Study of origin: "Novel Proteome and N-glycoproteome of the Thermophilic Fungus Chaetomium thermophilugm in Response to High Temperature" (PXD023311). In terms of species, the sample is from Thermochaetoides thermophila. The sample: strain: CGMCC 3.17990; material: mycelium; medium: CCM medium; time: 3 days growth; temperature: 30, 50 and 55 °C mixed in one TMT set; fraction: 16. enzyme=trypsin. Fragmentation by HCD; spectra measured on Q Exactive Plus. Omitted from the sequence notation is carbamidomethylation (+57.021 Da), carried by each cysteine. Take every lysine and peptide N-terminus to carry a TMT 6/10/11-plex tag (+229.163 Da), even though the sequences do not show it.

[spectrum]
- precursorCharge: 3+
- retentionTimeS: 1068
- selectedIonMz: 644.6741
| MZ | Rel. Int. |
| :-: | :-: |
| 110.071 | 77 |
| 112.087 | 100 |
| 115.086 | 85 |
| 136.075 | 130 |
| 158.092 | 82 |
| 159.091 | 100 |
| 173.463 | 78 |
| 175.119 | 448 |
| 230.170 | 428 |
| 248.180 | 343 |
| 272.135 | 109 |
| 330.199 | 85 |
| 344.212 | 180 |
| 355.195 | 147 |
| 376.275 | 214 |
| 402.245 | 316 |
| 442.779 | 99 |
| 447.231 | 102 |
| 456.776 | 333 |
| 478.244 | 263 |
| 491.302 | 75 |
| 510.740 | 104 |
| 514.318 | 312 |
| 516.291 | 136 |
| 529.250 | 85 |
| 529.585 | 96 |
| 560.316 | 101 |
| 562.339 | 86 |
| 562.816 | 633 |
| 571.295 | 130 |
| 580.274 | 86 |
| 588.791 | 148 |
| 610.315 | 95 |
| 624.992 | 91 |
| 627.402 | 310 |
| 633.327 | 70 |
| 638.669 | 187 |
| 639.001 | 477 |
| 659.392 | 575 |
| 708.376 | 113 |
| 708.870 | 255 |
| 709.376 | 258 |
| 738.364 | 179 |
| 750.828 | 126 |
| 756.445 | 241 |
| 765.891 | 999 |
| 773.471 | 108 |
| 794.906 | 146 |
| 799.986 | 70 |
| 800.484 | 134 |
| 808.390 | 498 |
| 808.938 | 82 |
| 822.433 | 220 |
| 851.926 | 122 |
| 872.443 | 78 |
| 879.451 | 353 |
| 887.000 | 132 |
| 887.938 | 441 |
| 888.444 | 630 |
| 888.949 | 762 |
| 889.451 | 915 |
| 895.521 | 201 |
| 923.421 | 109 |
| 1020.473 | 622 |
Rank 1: NLGLERPN(deam)YENLNR
Assignment confidence: 0.99
Competing matches: none
Elemental formula: C80[13C]4H135N24[15N]O27
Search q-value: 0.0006
Taxon: Chaetomium thermophilum
Precursor neutral mass: 1931.000 Da
Residues whose order the peaks leave open: Y9-E10
Interpreted peaks: Imm-R-NH3 (112.087) | Imm-Y (136.075) | y(1)-NH3 (158.092) | y(1) (175.119) | tag ion (230.170) | y(2)-NH3 (272.135) | b(1) (344.212) | y(3) (402.245) | b(6)(2+) (456.776) | y(8)(2+) (510.740) | b(3) (514.318) | y(4) (516.291) | b(8)(2+) (562.816) | y(9)-NH3(2+) (580.274) | y(9)(2+) (588.791) | b(4) (627.402) | parent-H2O(3+) (638.669) | parent-NH3(3+) (639.001) | b(10)(2+) (708.870) | b(10)(2+) M+1 (709.376) | y(12)(2+) (738.364) | b(5) (756.445) | b(11)(2+) (765.891) | y(13)(2+) (794.906) | y(6) (808.390) | b(12)(2+) (822.433) | b(13)(2+) (879.451) | b(6)-NH3 (895.521) | y(7) (923.421) | y(8) (1020.473)